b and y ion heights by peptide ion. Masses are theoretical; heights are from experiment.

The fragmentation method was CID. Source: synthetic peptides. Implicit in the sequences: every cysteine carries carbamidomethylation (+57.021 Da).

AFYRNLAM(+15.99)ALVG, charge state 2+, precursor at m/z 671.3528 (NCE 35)
(492.2420, 30) [b8^2+]
(527.7606, 280) [b9^2+]
(577.3014, 30) [y6]
(584.3026, 609) [b10^2+]
(633.8368, 999) [b11^2+]
(1054.5139, 70) [b9]
(1167.5979, 30) [b10]

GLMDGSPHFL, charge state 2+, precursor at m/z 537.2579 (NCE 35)
(171.1128, 70) [b2]
(279.1703, 20) [y2]
(302.1533, 90) [b3]
(398.1763, 10) [b8^2+]
(416.2292, 50) [y3]
(417.1802, 190) [b4]
(452.2051, 999) [y8^2+]
(471.7105, 140) [b9^2+]
(474.2017, 80) [b5]
(508.7471, 100) [y9^2+]
(513.2820, 440) [y4]
(561.2337, 190) [b6]
(600.3140, 180) [y5]
(657.3355, 370) [y6]
(658.2865, 110) [b7]
(772.3624, 609) [y7]
(795.3454, 20) [b8]
(903.4029, 310) [y8]
(942.4138, 30) [b9]

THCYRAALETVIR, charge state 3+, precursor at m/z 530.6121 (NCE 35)
(175.1190, 20) [y1]
(239.1139, 110) [b2]
(288.2030, 10) [y2]
(359.6581, 10) [b5^2+]
(387.2714, 20) [y3]
(395.1767, 20) [b6^2+]
(399.1445, 30) [b3]
(430.6952, 50) [b7^2+]
(487.2373, 80) [b8^2+]
(488.3191, 70) [y4]
(514.8142, 50) [y9^2+]
(551.7585, 50) [b9^2+]
(596.3458, 60) [y10^2+]
(602.2824, 20) [b10^2+]
(617.3617, 60) [y5]
(676.3612, 999) [y11^2+]
(730.4457, 50) [y6]
(744.8906, 10) [y12^2+]
(801.4828, 20) [y7]
(860.3832, 10) [b7]

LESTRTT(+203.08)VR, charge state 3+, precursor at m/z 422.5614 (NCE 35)
(243.1339, 140) [b2]
(344.6848, 20) [b6^2+]
(468.7591, 10) [y6^2+]
(512.2751, 999) [y7^2+]
(576.7964, 130) [y8^2+]

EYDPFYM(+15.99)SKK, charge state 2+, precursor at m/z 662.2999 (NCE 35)
(275.2078, 150) [y2]
(293.1132, 10) [b2]
(362.2398, 40) [y3]
(408.1401, 60) [b3]
(458.7335, 999) [y7^2+]
(509.2752, 50) [y4]
(516.2469, 190) [y8^2+]
(597.7786, 150) [y9^2+]
(652.2613, 10) [b5]
(672.3385, 80) [y5]
(815.3246, 20) [b6]
(819.4069, 50) [y6]
(916.4597, 789) [y7]
(962.3600, 20) [b7]
(1031.4867, 140) [y8]
(1177.4871, 30) [b9]

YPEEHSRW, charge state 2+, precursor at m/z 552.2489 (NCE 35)
(205.0972, 50) [y1]
(261.1234, 50) [b2]
(293.1483, 60) [y4^2+]
(357.6695, 10) [y5^2+]
(361.1983, 40) [y2]
(372.1534, 40) [b6^2+]
(390.1660, 50) [b3]
(422.1908, 60) [y6^2+]
(448.2303, 140) [y3]
(450.2039, 320) [b7^2+]
(470.7172, 999) [y7^2+]
(519.2086, 90) [b4]
(585.2892, 190) [y4]
(656.2675, 60) [b5]
(714.3318, 170) [y5]
(843.3744, 160) [y6]
(899.4006, 70) [b7]
(940.4272, 30) [y7]

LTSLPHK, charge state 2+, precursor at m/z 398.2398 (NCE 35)
(147.1128, 90) [y1]
(215.1390, 300) [b2]
(247.6579, 20) [y4^2+]
(284.1717, 170) [y2]
(291.1739, 50) [y5^2+]
(302.1711, 50) [b3]
(325.1870, 30) [b6^2+]
(341.6978, 220) [y6^2+]
(381.2245, 320) [y3]
(415.2551, 30) [b4]
(494.3085, 130) [y4]
(512.3079, 40) [b5]
(581.3406, 999) [y5]
(649.3668, 150) [b6]
(682.3882, 270) [y6]

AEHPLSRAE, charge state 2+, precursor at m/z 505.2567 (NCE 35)
(201.0870, 30) [b2]
(336.6874, 90) [y6^2+]
(338.1459, 430) [b3]
(375.1987, 20) [y3]
(396.2116, 250) [b7^2+]
(405.2169, 699) [y7^2+]
(431.7301, 30) [b8^2+]
(435.1987, 20) [b4]
(462.2307, 50) [y4]
(469.7382, 30) [y8^2+]
(548.2827, 20) [b5]
(575.3148, 50) [y5]
(672.3675, 999) [y6]
(809.4265, 50) [y7]

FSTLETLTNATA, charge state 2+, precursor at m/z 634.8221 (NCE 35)
(191.1026, 20) [y2]
(336.1554, 20) [b3]
(376.1827, 50) [y4]
(449.2395, 30) [b4]
(477.2303, 250) [y5]
(578.2820, 260) [b5]
(590.3144, 999) [y6]
(679.3297, 130) [b6]
(691.3621, 280) [y7]
(792.4138, 240) [b7]
(820.4047, 50) [y8]
(893.4615, 120) [b8]
(933.4888, 20) [y9]
(1007.5044, 30) [b9]
(1078.5415, 180) [b10]

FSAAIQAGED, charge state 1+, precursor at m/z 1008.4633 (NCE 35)
(377.1819, 30) [b4]
(391.1460, 10) [y4]
(490.2660, 110) [b5]
(519.2045, 250) [y5]
(618.3246, 160) [b6]
(632.2886, 70) [y6]
(689.3617, 410) [b7]
(703.3257, 50) [y7]
(746.3832, 140) [b8]
(774.3629, 10) [y8]
(861.3948, 30) [y9]
(875.4258, 999) [b9]